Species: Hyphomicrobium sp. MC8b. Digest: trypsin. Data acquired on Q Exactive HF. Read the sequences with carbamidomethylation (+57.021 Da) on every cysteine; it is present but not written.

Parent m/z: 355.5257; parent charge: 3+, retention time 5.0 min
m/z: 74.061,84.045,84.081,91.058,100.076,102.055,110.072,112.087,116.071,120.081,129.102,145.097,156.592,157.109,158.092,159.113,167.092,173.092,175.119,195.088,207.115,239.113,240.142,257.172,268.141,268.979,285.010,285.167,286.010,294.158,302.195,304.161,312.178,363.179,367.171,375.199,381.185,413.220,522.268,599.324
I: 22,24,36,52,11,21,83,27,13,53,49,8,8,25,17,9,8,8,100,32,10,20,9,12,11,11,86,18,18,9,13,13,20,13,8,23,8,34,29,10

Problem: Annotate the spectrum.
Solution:
y1	175.119
y2	312.178
y2²⁺	156.592
y3	413.220
y3²⁺	207.115
y5	599.324
b2	173.092
b4	367.171
y1-H2O	157.109
y1-NH3	158.092
a2	145.097
int. HGV	294.158
int. HGVS	381.185
imm(T)	74.061
imm(H)	110.072
imm(R-NH3)	112.087

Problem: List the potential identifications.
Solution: ATHGVSVTHR (0.99)

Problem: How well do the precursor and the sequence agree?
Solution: The mass error is +2.8 ppm, as the calculated m/z is 355.5247.

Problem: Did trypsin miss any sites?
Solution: None present.